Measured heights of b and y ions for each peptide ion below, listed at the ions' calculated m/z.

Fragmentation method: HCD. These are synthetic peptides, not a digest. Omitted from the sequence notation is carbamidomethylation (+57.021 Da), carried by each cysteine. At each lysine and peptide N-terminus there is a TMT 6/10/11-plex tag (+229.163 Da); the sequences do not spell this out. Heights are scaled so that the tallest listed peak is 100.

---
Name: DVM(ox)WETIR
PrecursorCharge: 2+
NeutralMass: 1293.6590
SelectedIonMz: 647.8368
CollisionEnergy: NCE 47
masses: [175.119,288.203,345.197,389.251,444.266,518.293,591.301,704.373,777.380]
heights: [79,19,100,22,54,5,8,7,1]
annotation: ["y1","y2","b1","y3","b2","y4","b3","y5","b4"]

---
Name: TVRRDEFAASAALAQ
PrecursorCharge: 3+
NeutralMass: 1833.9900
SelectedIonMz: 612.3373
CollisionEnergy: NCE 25
masses: [147.076,218.114,331.198,402.235,429.261,493.783,602.835,638.354,681.870,717.389,752.907,809.449,844.968]
heights: [89,63,5,1,5,2,1,2,2,11,77,100,95]
annotation: ["y1","y2","y3","y4","b5 2+","b6 2+","b8 2+","b9 2+","b10 2+","b11 2+","b12 2+","b13 2+","b14 2+"]

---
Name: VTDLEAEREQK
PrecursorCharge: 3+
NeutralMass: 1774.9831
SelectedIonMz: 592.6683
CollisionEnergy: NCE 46
masses: [329.239,376.276,395.243,430.286,459.764,495.283,504.334,545.313,572.314,616.346,633.377,658.397,673.859,700.865,724.383,787.440,858.477,987.520,1447.759]
heights: [33,76,13,12,1,13,23,100,3,20,20,27,2,2,3,25,7,4,3]
annotation: ["b1","y1","y4 2+","b2","y5 2+","y6 2+","y2","b3","b8 2+","y8 2+","y3","b4","y9 2+","b10 2+","y10 2+","b5","b6","b7","y10"]

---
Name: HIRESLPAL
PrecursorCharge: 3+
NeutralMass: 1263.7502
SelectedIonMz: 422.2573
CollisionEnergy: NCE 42
masses: [132.102,184.118,203.139,300.192,318.711,367.229,383.232,426.748,480.313,483.290,531.817,636.414,765.457,852.489,965.573]
heights: [46,2,1,3,19,29,25,100,12,19,14,2,3,13,3]
annotation: ["y1","b1 2+","y2","y3","b3 2+","b1","b4 2+","b5 2+","b2","b6 2+","b7 2+","b3","b4","b5","b6"]

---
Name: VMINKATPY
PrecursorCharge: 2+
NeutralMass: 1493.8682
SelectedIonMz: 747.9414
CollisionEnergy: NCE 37
masses: [182.081,279.134,329.239,380.182,460.279,522.836,558.354,573.363,608.878,657.404,687.406,808.477,922.520,1035.604,1044.664,1115.701,1166.644,1216.749]
heights: [2,34,51,6,51,52,79,31,100,4,24,9,18,12,12,10,24,7]
annotation: ["y1","y2","b1","y3","b2","b5 2+","b6 2+","b3","b7 2+","b8 2+","b4","y5","y6","y7","b5","b6","y8","b7"]

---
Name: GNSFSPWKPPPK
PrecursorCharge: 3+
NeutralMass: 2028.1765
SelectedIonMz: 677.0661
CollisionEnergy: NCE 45
masses: [237.168,285.694,287.192,334.221,376.276,401.235,473.328,488.267,512.850,570.381,635.335,667.434,681.882,722.367,819.420,1005.499]
heights: [5,10,13,1,89,20,100,47,2,87,41,48,7,55,3,11]
annotation: ["y2 2+","y3 2+","b1","y4 2+","y1","b2","y2","b3","y5 2+","y3","b4","y4","b8 2+","b5","b6","b7"]

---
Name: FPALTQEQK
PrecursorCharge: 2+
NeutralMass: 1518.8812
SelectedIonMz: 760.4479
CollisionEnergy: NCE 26
masses: [376.276,377.239,504.334,545.328,572.332,633.377,658.413,761.435,862.483,887.519,975.567,1016.561,1046.604,1143.657]
heights: [4,31,5,2,8,3,4,100,5,1,2,2,1,24]
annotation: ["y1","b1","y2","b3","y8 2+","y3","b4","y4","y5","b6","y6","b7","y7","y8"]